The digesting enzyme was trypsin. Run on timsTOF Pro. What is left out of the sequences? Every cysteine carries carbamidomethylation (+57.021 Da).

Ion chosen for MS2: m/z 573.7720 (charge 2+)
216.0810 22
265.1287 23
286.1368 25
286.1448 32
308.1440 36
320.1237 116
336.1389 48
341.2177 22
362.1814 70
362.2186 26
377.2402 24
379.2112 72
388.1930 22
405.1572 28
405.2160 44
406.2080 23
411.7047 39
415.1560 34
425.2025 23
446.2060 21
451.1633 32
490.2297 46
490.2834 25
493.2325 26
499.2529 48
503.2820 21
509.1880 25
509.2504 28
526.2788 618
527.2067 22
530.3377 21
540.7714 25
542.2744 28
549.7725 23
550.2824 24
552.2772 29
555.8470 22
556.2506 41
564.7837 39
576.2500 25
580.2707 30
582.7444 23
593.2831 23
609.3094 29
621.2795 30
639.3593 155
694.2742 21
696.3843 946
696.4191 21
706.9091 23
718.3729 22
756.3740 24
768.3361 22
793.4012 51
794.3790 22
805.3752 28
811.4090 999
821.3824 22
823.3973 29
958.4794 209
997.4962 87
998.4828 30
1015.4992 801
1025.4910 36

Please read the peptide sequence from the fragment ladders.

The precursor at m/z 573.7720, charge 2+, has a neutral mass of 1145.529 Da.

y ions in order from the C-terminus, measured from water plus a proton (19.018):
y(n) 379.2112: +360.1934 = a gap (residues unknown)
y(n) 526.2788: +147.0676 = F
y(n) 639.3593: +113.0805 = L/I
y(n) 696.3843: +57.0250 = G
y(n) 811.4090: +115.0247 = D
y(n) 958.4794: +147.0704 = F
y(n) 1015.4992: +57.0198 = G
Mass difference, last y ion to MH+: 131.04 = M

b series (read from the N-terminus; start 1.007, a proton):
b(n) 336.1389: +335.1316 = a gap (residues unknown)
b(n) 451.1633: +115.0244 = D
b(n) 621.2795: +170.1162 = a gap that could be A + V, or G + L/I
b(n) 768.3361: +147.0566 = F
From the end of the b ladder to the whole peptide (MH+, less water): 360.19 = a gap (residues unknown)

The steps fix MGFDGLF{360.1934}, where a mass stands for residues that they leave open. Mass does not tell L from I, so L stands for either.

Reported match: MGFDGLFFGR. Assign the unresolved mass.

FGR accounts for the 360.1934 gap (calc. 360.191).
Calculated mass 1145.533 Da; observed 1145.529 Da.

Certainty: confident, 99%
Labelled peaks: a3 (308.1440) | int GFD (320.1237) | b3 (336.1389) | y3-NH3 (362.1814) | y3 (379.2112) | y7++ (406.2080) | b4 (451.1633) | y9-H2O++ (499.2529) | y4-NH3 (509.2504) | y4 (526.2788) | b6 (621.2795) | y5 (639.3593) | y6 (696.3843) | b7 (768.3361) | y7-H2O (793.4012) | y7-NH3 (794.3790) | y7 (811.4090) | y8 (958.4794) | y9-H2O (997.4962) | y9-NH3 (998.4828) | y9 (1015.4992)